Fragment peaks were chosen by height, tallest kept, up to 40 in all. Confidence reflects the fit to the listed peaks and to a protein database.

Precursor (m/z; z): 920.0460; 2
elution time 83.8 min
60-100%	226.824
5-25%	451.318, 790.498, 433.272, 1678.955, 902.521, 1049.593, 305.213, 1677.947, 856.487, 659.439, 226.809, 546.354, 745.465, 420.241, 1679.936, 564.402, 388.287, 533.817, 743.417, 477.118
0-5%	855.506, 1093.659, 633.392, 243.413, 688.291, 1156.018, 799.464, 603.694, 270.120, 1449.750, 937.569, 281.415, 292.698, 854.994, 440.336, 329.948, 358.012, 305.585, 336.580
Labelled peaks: 451.318: y1 | 564.402: y2 | 790.498: y4 | 937.569: y5 | 433.272: b1 | 546.354: b2 | 659.439: b3 | 902.521: b5 | 1049.593: b6 | 305.213: whole tag
Matches:
1. [TMTpro]-QLLNEFPELK[TMTpro]	confident, 99%
Calculated mass: 1838.0799 Da | Precursor error: -1.3 ppm | Cleavages seen: 7 of 9 | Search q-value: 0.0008

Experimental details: Proteolysis was carried out with trypsin. Spectra were acquired on Orbitrap Fusion Lumos.